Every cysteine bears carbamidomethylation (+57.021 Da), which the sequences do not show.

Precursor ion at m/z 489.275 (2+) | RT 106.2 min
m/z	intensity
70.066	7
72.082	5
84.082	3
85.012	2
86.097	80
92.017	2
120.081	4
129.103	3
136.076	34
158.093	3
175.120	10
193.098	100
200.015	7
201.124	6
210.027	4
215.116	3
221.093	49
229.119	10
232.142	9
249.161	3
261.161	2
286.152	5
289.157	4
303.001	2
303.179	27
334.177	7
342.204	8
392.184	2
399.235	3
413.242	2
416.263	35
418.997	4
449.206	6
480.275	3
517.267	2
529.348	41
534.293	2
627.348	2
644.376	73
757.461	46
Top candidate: GYLDLLAGR
Probability: 99%
Competing matches: none found
Mods: none; Molecular formula: C44H72N12O13; Share of listed intensity explained: 91%; Cleavages seen: 7 of 8; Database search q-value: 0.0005
Peak identities: 175.12 is y1 +R; 232.14 is y2 +G; 303.18 is y3 +A; 416.26 is y4 +L; 529.35 is y5 +L; 644.38 is y6 +D; 757.46 is y7 +L; 221.09 is b2 +GY; 334.18 is b3 +L; 449.21 is b4 +D; 158.09 is y1-NH3; 215.12 is y2-NH3; 286.15 is y3-NH3; 399.24 is y4-NH3; 627.35 is y6-NH3; 193.10 is a2; 480.28 is precursor-H2O^2; 201.12 is int. LD-CO; 229.12 is int. LD; 342.20 is int. LDL; 392.18 is int. YLD; 413.24 is int. DLLA; 86.10 is Imm-L/I; 136.08 is Imm-Y

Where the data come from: Enzyme: trypsin. Mass spectrometer used: Q Exactive.